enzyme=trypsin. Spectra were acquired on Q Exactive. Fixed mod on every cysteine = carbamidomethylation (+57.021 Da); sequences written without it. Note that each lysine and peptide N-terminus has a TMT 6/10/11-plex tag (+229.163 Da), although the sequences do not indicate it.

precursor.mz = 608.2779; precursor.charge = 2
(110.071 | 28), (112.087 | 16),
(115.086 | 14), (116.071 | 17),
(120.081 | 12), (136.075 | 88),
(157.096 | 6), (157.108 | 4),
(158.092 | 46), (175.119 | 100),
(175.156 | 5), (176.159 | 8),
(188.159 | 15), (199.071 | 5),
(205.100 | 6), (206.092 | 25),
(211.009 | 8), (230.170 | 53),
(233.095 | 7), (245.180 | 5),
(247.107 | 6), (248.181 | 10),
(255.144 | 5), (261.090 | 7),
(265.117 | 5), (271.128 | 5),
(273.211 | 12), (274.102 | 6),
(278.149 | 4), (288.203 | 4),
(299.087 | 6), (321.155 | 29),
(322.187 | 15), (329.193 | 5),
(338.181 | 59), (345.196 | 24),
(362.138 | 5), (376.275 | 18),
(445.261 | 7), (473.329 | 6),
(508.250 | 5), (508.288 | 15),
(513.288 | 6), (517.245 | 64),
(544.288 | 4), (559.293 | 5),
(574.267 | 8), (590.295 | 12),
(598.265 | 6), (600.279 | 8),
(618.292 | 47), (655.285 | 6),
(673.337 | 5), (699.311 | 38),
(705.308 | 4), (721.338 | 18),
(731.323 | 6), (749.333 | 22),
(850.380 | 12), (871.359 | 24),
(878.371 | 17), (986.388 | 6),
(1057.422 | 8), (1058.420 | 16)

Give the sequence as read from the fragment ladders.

From precursor m/z 608.2779 and charge 2+, the neutral mass comes to 1214.541 Da.

y ions: C-terminus first, starting mass water plus a proton (19.018):
y1 175.119: +156.101 = R
y2 338.181: +163.062 = Y
y4 598.265: +260.084 = perhaps E + M (order unknown)
y5 699.311: +101.046 = T
y7 871.359: +172.048 = perhaps D + G (order unknown)
The last y ion falls 344.19 short of MH+, which corresponds to a mass that would fit D, after taking off the terminal +229.16

The b-ion series, read from the N-terminus, with a start of 1.007 (one proton):
b1 345.196: +344.189 = a mass that would fit D, after taking off the terminal +229.16
b3 517.245: +172.049 = perhaps D + G (order unknown)
b4 618.292: +101.047 = T
b5 749.333: +131.041 = M
b6 878.371: +129.038 = E
Subtracting water and the last b ion from MH+: 319.17 = perhaps R + Y (order unknown)

Reading, N- to C-terminus: <gap 344.189><gap 172.049>TMEYR (unresolved stretches are given as masses).

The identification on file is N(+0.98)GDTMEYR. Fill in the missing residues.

- (+229.16)-N(+0.98): calculated 344.190, observed 344.189
- GD: calculated 172.048, observed 172.049
Its calculated mass is 1214.544 Da, and the precursor gives 1214.541.

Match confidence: 99%
Peak annotations: 112.087 [immonium R-NH3], 136.075 [immonium Y], 157.108 [y1-H2O], 158.092 [y1-NH3], 175.119 [y1], 205.100 [internal TM-CO], 230.170 [tag ion], 233.095 [internal TM], 261.090 [internal ME], 274.102 [internal GDT], 321.155 [y2-NH3], 338.181 [y2], 345.196 [b1], 362.138 [internal TME], 517.245 [b3], 590.295 [a4], 598.265 [y4], 600.279 [b4-H2O], 618.292 [b4], 699.311 [y5], 721.338 [a5], 731.323 [b5-H2O], 749.333 [b5], 850.380 [a6], 871.359 [y7], 878.371 [b6]